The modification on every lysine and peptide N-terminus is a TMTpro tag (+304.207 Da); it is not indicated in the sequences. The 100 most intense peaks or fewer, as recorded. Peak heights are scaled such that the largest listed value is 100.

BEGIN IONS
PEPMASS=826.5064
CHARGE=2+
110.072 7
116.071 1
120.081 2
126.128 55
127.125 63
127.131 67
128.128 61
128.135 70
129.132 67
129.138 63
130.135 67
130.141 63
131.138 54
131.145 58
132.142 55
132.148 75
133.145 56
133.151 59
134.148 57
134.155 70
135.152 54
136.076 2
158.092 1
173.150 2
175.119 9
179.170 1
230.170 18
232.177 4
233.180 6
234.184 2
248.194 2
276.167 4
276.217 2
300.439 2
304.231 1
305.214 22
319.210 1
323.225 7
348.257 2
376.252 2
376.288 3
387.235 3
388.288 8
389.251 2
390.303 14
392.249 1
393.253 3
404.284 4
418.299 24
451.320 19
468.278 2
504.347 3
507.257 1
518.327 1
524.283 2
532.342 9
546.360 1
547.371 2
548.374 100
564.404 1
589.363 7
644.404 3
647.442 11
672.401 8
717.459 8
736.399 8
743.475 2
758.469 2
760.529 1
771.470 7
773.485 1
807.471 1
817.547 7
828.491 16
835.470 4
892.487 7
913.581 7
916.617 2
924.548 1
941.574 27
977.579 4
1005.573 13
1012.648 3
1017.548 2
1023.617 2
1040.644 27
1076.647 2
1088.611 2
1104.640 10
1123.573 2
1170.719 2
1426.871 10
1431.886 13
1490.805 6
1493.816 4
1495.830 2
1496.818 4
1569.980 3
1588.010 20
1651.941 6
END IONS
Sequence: INGM[+15.9949]VGLVPK (near certain)
Calculated monoisotopic mass: 1650.9988 Da
Precursor error: -0.3 ppm
Share of listed intensity explained: 87%
Bonds covered: 9 of 9
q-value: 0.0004
Protein: SH2/SH3 adapter protein NCK1 (NCK1, P16333)
Protein's organism: Homo sapiens
Order not shown by the fragments: none
Ions assigned: y1 (451.32) | y2 (548.37) | y3 (647.44) | y4 (760.53) | y5 (817.55) | y6 (916.62) | b1 (418.30) | b2 (532.34) | b3 (589.36) | b4 (736.40) | b5 (835.47) | b6 (892.49) | b7 (1005.57) | b8 (1104.64) | y9-CH4SO (1170.72) | b4-CH4SO (672.40) | b5-CH4SO (771.47) | b6-CH4SO (828.49) | b7-CH4SO (941.57) | b8-CH4SO (1040.64) | a1 (390.30) | a2 (504.35) | a5 (807.47) | a7 (977.58) | a8 (1076.65) | intact tag (305.21) | tag reporter (126.13) | tag reporter (127.13) | tag reporter (127.13) | tag reporter (128.13) | tag reporter (128.14) | tag reporter (129.13) | tag reporter (129.14) | tag reporter (130.14) | tag reporter (130.14) | tag reporter (131.14) | tag reporter (131.15) | tag reporter (132.14) | tag reporter (132.15) | tag reporter (133.15) | tag reporter (133.15) | tag reporter (134.15) | tag reporter (134.16) | tag reporter (135.15)

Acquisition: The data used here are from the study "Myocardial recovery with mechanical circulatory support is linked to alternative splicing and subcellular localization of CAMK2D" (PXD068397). In terms of species, the sample is from Homo sapiens. Digestion: trypsin. Mass spectrometer: Q Exactive HF-X. Note that fragments of known charge are reported as if singly charged.